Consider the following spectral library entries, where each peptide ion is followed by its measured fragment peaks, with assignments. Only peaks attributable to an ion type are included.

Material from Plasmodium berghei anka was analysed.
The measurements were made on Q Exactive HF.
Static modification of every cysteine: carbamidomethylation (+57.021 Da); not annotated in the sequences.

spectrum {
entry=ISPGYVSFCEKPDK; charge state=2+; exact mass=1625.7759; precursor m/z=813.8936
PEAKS
129.102 , 15 = y1-18
136.075 , 26 = Y immonium
155.081 , 11 = PG internal
318.144 , 31 = PGY internal
359.192 , 23 = y3
417.211 , 15 = PGYV internal
487.293 , 10 = y4
713.837 , 100 = y12(2+)
923.423 , 13 = y7
1010.457 , 55 = y8
1109.530 , 27 = y9
1329.624 , 17 = y11
}
Assignment confidence: high, 99%

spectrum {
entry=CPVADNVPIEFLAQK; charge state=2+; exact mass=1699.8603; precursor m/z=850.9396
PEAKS
120.081 , 20 = F immonium
129.102 , 14 = y1-18
130.087 , 6 = y1-17
133.043 , 6 = a1
147.113 , 10 = y1
169.134 , 11 = PV-28 internal
197.129 , 7 = PV internal
230.097 , 7 = a2
258.091 , 17 = b2
258.143 , 15 = y2-17
268.165 , 11 = PVA internal
275.171 , 11 = y2
286.140 , 6 = VAD internal
301.113 , 6 = ADN internal
340.187 , 19 = PIE internal
346.209 , 22 = y3
357.159 , 100 = b3
383.192 , 6 = PVAD internal
428.197 , 24 = b4
459.291 , 14 = y4
487.257 , 15 = PIEF internal
543.220 , 13 = b5
600.339 , 10 = PIEFL internal
606.365 , 17 = y5
640.243 , 12 = b6-17
657.267 , 16 = b6
671.377 , 13 = PIEFLA internal
728.336 , 8 = a7
735.405 , 15 = y6
736.396 , 6 = y6+i
738.321 , 9 = b7-18
739.310 , 15 = b7-17
756.336 , 27 = b7
842.418 , 11 = p-17(2+)
928.505 , 9 = y8-17
945.540 , 99 = y8
1044.608 , 9 = y9
1158.650 , 11 = y10
1273.688 , 21 = y11
1344.722 , 23 = y12
1443.777 , 7 = y13
}
Assignment confidence: high, 99%

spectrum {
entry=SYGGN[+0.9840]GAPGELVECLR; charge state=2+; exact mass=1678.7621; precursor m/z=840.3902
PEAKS
133.043 , 8 = C(cam) immonium
136.076 , 19 = Y immonium
223.107 , 17 = a2
251.101 , 9 = b2
536.775 , 27 = y9(2+)
577.272 , 12 = y4
590.227 , 10 = b7-18
676.338 , 11 = y5
789.435 , 12 = y6
975.497 , 7 = y8
1072.542 , 100 = y9
1200.608 , 12 = y11
1315.631 , 10 = y12
1429.665 , 10 = y14
}
Assignment confidence: high, 99%